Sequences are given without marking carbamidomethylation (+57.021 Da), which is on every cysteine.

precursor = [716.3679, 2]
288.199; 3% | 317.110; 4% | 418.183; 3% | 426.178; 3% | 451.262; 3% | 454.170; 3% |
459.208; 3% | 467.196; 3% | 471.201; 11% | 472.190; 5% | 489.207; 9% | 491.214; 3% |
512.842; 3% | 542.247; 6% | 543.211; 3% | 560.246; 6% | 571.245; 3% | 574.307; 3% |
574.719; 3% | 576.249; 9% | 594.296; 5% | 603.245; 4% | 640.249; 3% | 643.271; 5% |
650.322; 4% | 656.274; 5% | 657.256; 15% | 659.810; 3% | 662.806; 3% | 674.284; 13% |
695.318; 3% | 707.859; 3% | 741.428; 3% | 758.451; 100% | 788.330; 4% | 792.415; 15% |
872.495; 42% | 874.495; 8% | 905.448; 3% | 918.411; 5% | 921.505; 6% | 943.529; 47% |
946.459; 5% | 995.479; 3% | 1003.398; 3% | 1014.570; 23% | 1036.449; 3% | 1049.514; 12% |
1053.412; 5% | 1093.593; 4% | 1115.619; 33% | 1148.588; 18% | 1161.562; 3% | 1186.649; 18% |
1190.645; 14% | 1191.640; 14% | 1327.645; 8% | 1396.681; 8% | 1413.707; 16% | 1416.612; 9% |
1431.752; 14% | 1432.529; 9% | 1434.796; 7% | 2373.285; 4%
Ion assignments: 288.199 (y2), 451.262 (y3), 758.451 (y6), 872.495 (y7), 943.529 (y8), 1014.570 (y9), 1115.619 (y10), 1186.649 (y11), 489.207 (b5), 560.246 (b6), 674.284 (b7), 741.428 (y6-NH3), 471.201 (b5-H2O), 472.190 (b5-NH3), 542.247 (b6-H2O), 543.211 (b6-NH3), 656.274 (b7-H2O), 657.256 (b7-NH3), 707.859 (p-NH3++)
Peptide call: NMATAANPPLYLR - near certain, 99%
Modifications: none | Formula: C63H102N18O18S | Monoisotopic mass: 1430.7340 Da | Intensity explained: 56% | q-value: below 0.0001 | Species: Periconia digitata

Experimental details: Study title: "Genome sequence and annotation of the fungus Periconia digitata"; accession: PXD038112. The sample material stems from Periconia digitata. Experimental condition: strain: Y3 (CNCM I-4278); material: mycelium. The digesting enzyme was trypsin. Note that the instrument was timsTOF Pro.